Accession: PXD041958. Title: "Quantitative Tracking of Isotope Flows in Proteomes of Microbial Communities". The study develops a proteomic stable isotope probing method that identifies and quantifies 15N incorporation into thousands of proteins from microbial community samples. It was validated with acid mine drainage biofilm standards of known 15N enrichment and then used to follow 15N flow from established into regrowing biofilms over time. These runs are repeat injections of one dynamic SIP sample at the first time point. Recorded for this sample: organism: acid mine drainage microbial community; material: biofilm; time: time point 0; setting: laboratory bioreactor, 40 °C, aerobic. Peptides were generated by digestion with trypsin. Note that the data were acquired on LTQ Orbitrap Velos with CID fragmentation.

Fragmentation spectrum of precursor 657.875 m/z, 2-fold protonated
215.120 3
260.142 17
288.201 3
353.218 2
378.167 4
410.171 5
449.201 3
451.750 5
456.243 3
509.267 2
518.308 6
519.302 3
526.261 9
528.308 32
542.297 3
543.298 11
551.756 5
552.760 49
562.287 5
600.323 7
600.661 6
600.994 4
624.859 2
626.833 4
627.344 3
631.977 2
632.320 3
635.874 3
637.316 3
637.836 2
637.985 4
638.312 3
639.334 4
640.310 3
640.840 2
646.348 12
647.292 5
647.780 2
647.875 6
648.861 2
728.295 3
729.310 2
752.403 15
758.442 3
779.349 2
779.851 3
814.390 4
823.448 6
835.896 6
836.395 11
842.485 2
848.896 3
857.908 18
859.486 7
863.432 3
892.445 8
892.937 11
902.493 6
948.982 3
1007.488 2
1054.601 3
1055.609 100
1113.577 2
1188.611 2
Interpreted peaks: b2 = 260.14; y11-H2O^2+ = 519.30; y11^2+ = 528.31; p-H2O^2+ = 648.86; y8 = 758.44; y9 = 859.49; b10 = 1054.60; y11 = 1055.61
Top candidate: MKPVTVEVAVGGK (prob. 0.90)
Calculated mass: 1313.7377 Da; Intensity explained: 35%; Cleavages seen: 4 of 12; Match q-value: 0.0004; Stretches of unproven order: M1-K2, P3-V4, V6-V10, G11-K13